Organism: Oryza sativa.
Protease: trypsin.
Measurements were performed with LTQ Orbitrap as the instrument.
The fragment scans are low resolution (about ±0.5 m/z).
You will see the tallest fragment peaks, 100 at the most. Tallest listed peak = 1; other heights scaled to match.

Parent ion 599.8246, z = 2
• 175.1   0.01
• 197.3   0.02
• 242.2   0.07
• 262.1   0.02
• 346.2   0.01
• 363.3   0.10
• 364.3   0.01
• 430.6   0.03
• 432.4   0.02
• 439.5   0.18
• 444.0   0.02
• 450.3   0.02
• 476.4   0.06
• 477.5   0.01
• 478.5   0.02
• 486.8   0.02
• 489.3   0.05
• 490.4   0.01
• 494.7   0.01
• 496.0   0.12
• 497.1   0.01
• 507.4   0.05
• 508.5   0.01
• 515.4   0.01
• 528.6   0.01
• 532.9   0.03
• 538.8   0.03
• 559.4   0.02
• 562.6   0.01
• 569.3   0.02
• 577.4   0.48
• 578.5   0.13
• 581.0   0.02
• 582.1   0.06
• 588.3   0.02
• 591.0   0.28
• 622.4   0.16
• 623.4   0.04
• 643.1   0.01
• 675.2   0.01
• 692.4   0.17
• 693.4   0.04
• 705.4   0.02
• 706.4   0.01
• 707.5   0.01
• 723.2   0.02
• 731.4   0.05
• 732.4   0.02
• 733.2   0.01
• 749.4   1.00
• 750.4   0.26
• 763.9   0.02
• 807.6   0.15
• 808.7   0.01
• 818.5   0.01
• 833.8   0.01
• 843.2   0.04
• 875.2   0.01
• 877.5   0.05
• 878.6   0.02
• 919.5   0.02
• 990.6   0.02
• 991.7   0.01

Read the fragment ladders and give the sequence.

The precursor at m/z 599.8246, charge 2+, has a neutral mass of 1197.635 Da.

y ladder as read from the C-terminus, with water plus a proton (19.018) as the base:
y2 262.1: +243.1 = possibly D + K/Q, or E + N, or G + W, or R + S (order not shown)
y3 363.3: +101.2 = T
y4 476.4: +113.1 = L/I
y5 577.4: +101.0 = T
y6 692.4: +115.0 = D
y7 749.4: +57.0 = G
y8 877.5: +128.1 = K/Q
y9 990.6: +113.1 = L/I
From the last y ion to the whole peptide (MH+): 208.0 = possibly A + H (order not shown)

b ladder, starting at 1.007 for a proton, read from the N-terminus:
b? 450.3: +449.3 = a gap of unknown composition
b? 507.4: +57.1 = G
b? 622.4: +115.0 = D

Sequence with mass gaps: [208.0 Da]L(K/Q)GDTLT[243.1 Da]. L stands for leucine or isoleucine, which have the same mass.

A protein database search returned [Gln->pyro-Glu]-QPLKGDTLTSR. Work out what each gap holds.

208.0 Da is [Gln->pyro-Glu]-QP, whose residues add up to 208.085.
243.1 Da is SR, whose residues add up to 243.133.
Its calculated mass is 1197.635 Da, and the precursor gives 1197.635.

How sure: secure, 99%
Explained peaks:
262.1 y2
363.3 y3
364.3 y3 13C
439.5 y8^2
450.3 b4
476.4 y4
477.5 y4 13C
489.3 b5-18
496.0 y9^2
507.4 b5
508.5 b5 13C
577.4 y5
578.5 y5 13C
591.0 p-18^2
622.4 b6
623.4 b6 13C
692.4 y6
693.4 y6 13C
731.4 y7-18
749.4 y7
750.4 y7 13C
877.5 y8
878.6 y8 13C
990.6 y9
991.7 y9 13C